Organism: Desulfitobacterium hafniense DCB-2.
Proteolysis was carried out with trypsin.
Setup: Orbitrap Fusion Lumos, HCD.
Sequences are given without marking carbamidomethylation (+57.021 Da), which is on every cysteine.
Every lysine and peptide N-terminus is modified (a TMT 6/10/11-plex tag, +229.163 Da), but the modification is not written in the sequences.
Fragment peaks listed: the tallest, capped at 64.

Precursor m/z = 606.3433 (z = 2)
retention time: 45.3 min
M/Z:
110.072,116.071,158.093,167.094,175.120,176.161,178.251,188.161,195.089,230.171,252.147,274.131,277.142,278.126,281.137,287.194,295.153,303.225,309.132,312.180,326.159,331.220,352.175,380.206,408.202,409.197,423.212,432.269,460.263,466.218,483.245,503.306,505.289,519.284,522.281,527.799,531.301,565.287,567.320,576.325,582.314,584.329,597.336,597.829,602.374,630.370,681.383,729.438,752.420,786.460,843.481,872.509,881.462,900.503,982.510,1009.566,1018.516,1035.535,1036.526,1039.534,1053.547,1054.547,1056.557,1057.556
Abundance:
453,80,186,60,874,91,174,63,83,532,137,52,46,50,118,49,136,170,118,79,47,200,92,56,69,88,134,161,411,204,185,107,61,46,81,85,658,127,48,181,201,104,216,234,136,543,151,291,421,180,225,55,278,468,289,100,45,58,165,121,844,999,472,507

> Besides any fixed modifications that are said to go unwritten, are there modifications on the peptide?
No.

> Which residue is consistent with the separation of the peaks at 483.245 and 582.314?
The separation is 99.069, consistent with valine (V) at residue mass 99.068.

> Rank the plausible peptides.
TEAVVGGGHR (0.99)

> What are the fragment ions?
m/z 175.12: y1
m/z 531.30: b3
m/z 630.37: b4
m/z 230.17: tag ion
m/z 900.50: b8
m/z 110.07: H immonium
m/z 752.42: y8
m/z 460.26: b2
m/z 729.44: b5
m/z 881.46: y9
m/z 597.83: p-NH3²⁺
m/z 843.48: b7
m/z 597.34: p-H2O²⁺
m/z 466.22: y5-NH3
m/z 582.31: y6
m/z 331.22: b1
m/z 158.09: y1-NH3
m/z 483.25: y5
m/z 786.46: b6
m/z 303.23: a1
m/z 432.27: a2
m/z 681.38: y7
m/z 295.15: y2-NH3
m/z 602.37: a4
m/z 565.29: y6-NH3
m/z 309.13: internal GGGH
m/z 503.31: a3
m/z 352.18: y3-NH3
m/z 409.20: y4-NH3
m/z 195.09: internal GH
m/z 312.18: y2
m/z 167.09: internal GH-CO
m/z 872.51: a8
m/z 519.28: b9²⁺

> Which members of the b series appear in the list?
b1, b2, b3, b4, b5, b6, b7, b8 and b9.

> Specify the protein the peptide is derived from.
Uncharacterized protein (Dhaf_0672, B8FVV1), residues 492 to 501.

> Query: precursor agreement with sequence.
We calculate m/z 606.3383, so the error is +8.2 ppm.

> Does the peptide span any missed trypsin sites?
Missed sites: 0.